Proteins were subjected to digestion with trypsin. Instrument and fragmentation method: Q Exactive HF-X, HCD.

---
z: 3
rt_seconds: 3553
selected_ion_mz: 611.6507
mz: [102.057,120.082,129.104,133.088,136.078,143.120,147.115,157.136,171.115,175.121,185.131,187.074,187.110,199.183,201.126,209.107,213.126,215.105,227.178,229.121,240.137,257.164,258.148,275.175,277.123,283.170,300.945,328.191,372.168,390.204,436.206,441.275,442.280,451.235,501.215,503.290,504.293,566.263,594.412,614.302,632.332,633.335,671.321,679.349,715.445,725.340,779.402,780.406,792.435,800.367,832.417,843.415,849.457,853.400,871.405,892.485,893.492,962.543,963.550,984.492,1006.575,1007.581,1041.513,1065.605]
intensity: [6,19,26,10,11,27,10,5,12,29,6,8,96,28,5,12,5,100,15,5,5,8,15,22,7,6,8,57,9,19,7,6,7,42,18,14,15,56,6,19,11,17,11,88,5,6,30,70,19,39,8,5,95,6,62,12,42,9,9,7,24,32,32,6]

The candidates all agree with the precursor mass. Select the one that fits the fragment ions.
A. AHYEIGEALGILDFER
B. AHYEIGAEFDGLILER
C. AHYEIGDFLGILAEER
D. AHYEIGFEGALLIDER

AHYEIGEALGILDFER, candidate A.

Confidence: 99%
Fragment annotation: 175.12 = y1, 451.24 = y3, 566.26 = y4, 679.35 = y5, 792.44 = y6, 849.46 = y7, 962.54 = y8, 209.11 = b2, 372.17 = b3, 501.22 = b4, 614.30 = b5, 671.32 = b6, 800.37 = b7, 871.41 = b8, 436.21 = b8^2, 984.49 = b9, 1041.51 = b10, 853.40 = b8-18, 843.42 = a8, 143.12 = int. IG-28, 157.14 = int. AL-28, 171.12 = int. IG, 185.13 = int. AL, 187.07 = int. GE, 199.18 = int. IL-28, 201.13 = int. LD-28, 227.18 = int. IL, 229.12 = int. LD, 277.12 = int. FE, 102.06 = imm(E), 120.08 = imm(F), 136.08 = imm(Y), 963.55 = y8 13C
Likely also present: DVLLFELDQK, charge 2, m/z 610.34; its peaks: 147.12 = y1, 215.11 = b2, 275.18 = y2, 328.19 = b3, 390.20 = y3, 441.28 = b4, 503.29 = y4, 632.33 = y5, 779.40 = y6, 892.49 = y7